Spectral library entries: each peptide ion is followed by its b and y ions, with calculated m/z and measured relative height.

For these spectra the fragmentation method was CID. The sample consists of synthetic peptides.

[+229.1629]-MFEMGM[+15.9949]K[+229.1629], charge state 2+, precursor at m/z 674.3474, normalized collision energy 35
356.190	2	y4 2+
361.211	59	b1
376.276	32	y1
494.246	1	y6 2+
508.279	45	b2
523.311	6	y2
580.333	27	y3
637.322	100	b3
711.373	53	y4
768.362	54	b4
825.384	22	b5
840.416	29	y5
972.419	17	b6
987.484	60	y6

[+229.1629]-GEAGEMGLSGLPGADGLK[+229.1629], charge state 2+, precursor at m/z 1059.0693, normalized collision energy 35
376.276	11	y1
416.234	7	b2
487.271	5	b3
489.360	2	y2
528.816	1	y9 2+
544.293	5	b4
546.381	65	y3
661.408	7	y4
673.335	23	b5
732.445	4	y5
789.467	4	y6
804.376	14	b6
861.397	17	b7
886.520	100	y7
974.481	25	b8
999.604	5	y8
1061.513	8	b9
1118.535	27	b10
1143.657	20	y10
1231.619	75	b11
1256.741	4	y11
1313.763	12	y12
1328.672	1	b12
1385.693	2	b13
1444.803	10	y13
1456.730	5	b14
1571.757	41	b15
1573.846	4	y14
1628.779	2	b16
1630.867	4	y15
1701.904	4	y16
1741.863	5	b17

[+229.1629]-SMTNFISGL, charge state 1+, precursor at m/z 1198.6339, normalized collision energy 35
448.243	5	b2
549.290	9	b3
663.333	31	b4
810.402	95	b5
923.486	100	b6
1010.518	52	b7
1067.539	24	b8

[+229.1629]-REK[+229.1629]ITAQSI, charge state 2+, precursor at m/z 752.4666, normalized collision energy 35
386.271	5	b1
493.332	9	b4 2+
515.314	7	b2
543.855	7	b5 2+
579.374	20	b6 2+
643.403	100	b7 2+
686.919	57	b8 2+
872.572	2	b3
985.656	4	b4
989.619	15	y7
1086.703	2	b5
1118.662	6	y8
1157.741	6	b6
1285.799	2	b7

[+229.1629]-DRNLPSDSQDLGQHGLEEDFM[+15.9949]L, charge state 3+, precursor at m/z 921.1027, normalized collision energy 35
345.197	4	b1
426.206	4	y3
514.272	49	b7 2+
541.233	1	y4
557.788	1	b8 2+
615.341	1	b3
617.774	7	y10 2+
621.817	7	b9 2+
670.275	7	y5
679.331	81	b10 2+
728.425	5	b4
735.873	23	b11 2+
760.340	1	y13 2+
764.384	12	b12 2+
799.318	4	y6
825.478	1	b5
828.413	100	b13 2+
867.886	4	y15 2+
896.942	32	b14 2+
925.399	4	y16 2+
969.423	5	y8
981.995	22	b16 2+
1027.537	12	b7
1046.516	23	b17 2+
1106.482	11	y9
1111.038	18	b18 2+
1168.551	59	b19 2+
1209.056	7	y21 2+
1234.541	1	y10
1242.628	28	b9
1291.562	7	y11
1315.603	4	b21 2+
1357.655	5	b10
1404.646	11	y12
1734.764	5	y15

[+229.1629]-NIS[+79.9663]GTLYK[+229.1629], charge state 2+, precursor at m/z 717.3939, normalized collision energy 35
344.213	2	b1
376.276	47	y1
377.239	8	y4 2+
489.249	2	y6 2+
539.339	40	y2
545.791	2	y7 2+
624.296	100	b3
652.423	28	y3
681.317	18	b4
753.471	19	y4
810.492	64	y5
895.449	4	b6
977.491	2	y6
1058.512	19	b7

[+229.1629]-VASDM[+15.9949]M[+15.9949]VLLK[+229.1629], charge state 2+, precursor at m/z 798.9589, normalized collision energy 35
329.239	15	b1
376.276	35	y1
400.276	8	b2
487.308	6	b3
489.360	24	y2
555.809	1	y7 2+
602.335	100	b4
701.512	5	y4
749.370	8	b5
848.548	5	y5
896.406	3	b6
995.583	35	y6
1108.558	12	b8
1110.610	3	y7
1197.642	9	y8
1221.642	21	b9
1268.679	20	y9

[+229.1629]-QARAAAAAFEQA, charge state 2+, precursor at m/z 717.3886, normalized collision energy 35
347.156	1	y3
358.229	2	b1
399.743	2	b6 2+
435.261	4	b7 2+
470.780	11	b8 2+
494.225	1	y4
544.314	16	b9 2+
565.262	1	y5
585.367	2	b3
608.835	77	b10 2+
636.299	2	y6
656.404	2	b4
672.865	100	b11 2+
707.336	1	y7
727.441	3	b5
798.478	6	b6
869.515	7	b7
940.553	13	b8
1005.511	1	y10
1076.548	3	y11
1087.621	11	b9
1216.664	15	b10

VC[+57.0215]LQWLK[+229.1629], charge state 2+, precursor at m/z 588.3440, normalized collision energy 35
260.106	24	b2
373.190	16	b3
376.276	100	y1
402.252	11	y4 2+
458.795	7	y5 2+
489.360	91	y2
501.249	26	b4
538.810	14	y6 2+
675.439	79	y3
687.328	40	b5
800.412	47	b6
803.498	35	y4
916.582	29	y5

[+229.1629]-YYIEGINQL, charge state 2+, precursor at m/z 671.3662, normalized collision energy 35
260.160	4	y2
374.203	27	y3
393.234	2	b1
487.287	1	y4
544.309	9	y5
556.297	20	b2
786.436	3	y7
798.424	23	b4
855.445	9	b5
949.499	1	y8
968.529	100	b6
1082.572	16	b7

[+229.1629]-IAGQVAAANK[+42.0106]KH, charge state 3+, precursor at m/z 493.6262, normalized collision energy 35
156.077	8	y1
227.642	2	y3 2+
284.172	10	y2
320.182	10	y5 2+
343.254	14	b1
355.701	17	y6 2+
391.219	27	y7 2+
414.291	11	b2
440.754	21	y8 2+
454.277	17	y3
471.313	39	b3
533.294	2	y10 2+
568.320	29	y4
598.353	14	b10 2+
599.371	100	b4
639.357	36	y5
662.401	58	b11 2+
698.440	36	b5
710.394	48	y6
769.477	13	b6
781.432	26	y7
840.514	6	b7
880.500	3	y8
911.551	2	b8
1025.594	1	b9
1195.700	3	b10

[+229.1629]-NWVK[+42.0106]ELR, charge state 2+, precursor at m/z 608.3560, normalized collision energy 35
175.119	6	y1
288.203	100	y2
343.713	2	y5 2+
344.213	21	b1
400.237	17	b4 2+
417.246	3	y3
464.758	2	b5 2+
521.300	2	b6 2+
530.292	18	b2
587.351	19	y4
629.361	37	b3
686.420	9	y5
799.466	21	b4
872.499	10	y6
928.509	51	b5
1041.593	7	b6